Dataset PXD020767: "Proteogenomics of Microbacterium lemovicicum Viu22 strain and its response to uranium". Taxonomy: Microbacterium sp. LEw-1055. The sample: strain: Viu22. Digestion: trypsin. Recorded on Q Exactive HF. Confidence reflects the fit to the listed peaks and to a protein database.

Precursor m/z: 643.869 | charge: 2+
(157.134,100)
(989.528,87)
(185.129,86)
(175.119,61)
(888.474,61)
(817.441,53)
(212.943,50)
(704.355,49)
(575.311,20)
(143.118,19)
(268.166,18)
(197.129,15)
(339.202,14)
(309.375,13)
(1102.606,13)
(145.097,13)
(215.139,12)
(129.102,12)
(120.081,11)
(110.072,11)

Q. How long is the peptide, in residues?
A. 12 residues long.

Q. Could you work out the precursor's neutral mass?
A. Evaluating 2 × (m/z − 1.00728) gives 1285.723 Da.

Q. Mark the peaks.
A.
157.13: a2+
175.12: y1+
185.13: b2+
197.13: internal-IT-H2O
215.14: internal-IT
575.31: y5+
704.36: y6+
817.44: y7+
888.47: y8+
989.53: y9+
1102.61: y10+

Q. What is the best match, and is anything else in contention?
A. ALITALEEVTAR (99%)

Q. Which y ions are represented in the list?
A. y1, y5, y6, y7, y8, y9 and y10.